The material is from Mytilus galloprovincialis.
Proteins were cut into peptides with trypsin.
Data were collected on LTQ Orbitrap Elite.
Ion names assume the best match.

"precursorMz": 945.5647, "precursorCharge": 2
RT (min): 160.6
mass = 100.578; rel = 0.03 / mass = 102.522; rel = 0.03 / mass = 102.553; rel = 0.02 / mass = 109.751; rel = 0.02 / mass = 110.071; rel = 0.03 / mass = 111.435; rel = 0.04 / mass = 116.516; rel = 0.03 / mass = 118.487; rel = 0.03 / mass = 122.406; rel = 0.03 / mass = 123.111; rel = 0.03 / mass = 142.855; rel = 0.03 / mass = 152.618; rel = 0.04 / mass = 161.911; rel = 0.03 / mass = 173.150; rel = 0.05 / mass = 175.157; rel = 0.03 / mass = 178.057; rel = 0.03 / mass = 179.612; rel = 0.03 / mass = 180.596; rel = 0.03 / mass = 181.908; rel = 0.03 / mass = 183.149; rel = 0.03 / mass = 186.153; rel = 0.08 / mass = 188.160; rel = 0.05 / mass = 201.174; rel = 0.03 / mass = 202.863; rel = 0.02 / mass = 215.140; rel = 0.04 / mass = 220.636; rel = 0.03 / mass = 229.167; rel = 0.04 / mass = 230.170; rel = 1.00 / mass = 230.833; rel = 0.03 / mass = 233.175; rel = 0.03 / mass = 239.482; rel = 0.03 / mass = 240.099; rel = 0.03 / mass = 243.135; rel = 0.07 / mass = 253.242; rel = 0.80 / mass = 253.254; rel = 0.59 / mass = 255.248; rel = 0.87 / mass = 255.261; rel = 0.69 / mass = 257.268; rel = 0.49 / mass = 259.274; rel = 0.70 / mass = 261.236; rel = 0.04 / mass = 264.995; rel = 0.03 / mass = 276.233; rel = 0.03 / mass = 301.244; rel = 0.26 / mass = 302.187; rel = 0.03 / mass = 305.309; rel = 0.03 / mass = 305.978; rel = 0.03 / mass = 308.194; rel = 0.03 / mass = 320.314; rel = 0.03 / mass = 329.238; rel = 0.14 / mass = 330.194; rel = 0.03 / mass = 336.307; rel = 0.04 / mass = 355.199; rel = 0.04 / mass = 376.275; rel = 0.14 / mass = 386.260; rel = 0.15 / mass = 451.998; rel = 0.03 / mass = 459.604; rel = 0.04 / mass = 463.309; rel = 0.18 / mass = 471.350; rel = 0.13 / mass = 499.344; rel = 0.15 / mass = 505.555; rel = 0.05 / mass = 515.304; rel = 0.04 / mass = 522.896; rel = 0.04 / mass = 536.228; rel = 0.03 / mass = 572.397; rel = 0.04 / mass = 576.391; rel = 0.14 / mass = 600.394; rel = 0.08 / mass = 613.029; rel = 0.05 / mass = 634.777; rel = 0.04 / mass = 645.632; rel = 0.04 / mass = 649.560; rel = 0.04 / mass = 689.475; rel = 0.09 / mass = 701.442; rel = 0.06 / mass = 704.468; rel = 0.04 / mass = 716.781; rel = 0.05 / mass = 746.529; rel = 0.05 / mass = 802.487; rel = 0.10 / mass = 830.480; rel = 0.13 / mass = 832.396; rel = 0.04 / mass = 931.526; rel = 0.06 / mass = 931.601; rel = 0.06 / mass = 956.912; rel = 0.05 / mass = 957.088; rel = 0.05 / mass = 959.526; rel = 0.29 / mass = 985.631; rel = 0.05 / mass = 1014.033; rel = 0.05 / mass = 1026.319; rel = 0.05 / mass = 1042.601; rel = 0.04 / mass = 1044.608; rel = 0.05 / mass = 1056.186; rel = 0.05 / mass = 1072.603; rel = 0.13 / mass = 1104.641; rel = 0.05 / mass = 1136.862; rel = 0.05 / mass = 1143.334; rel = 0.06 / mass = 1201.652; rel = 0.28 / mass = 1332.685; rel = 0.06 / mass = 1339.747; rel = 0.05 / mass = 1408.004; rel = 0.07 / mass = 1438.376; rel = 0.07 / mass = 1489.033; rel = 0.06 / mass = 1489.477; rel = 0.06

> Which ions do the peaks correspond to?
376.28 = y1, 463.31 = y2, 576.39 = y3, 689.48 = y4, 931.60 = y6, 329.24 = b1, 386.26 = b2, 499.34 = b3, 600.39 = b4, 701.44 = b5, 830.48 = b6, 959.53 = b7, 1072.60 = b8, 1201.65 = b9, 301.24 = a1, 471.35 = a3, 572.40 = a4, 802.49 = a6, 931.53 = a7, 1044.61 = a8, 230.17 = whole tag

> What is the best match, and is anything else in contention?
(tmt)-VGLTTEELELLSK(tmt) (very high, 99%)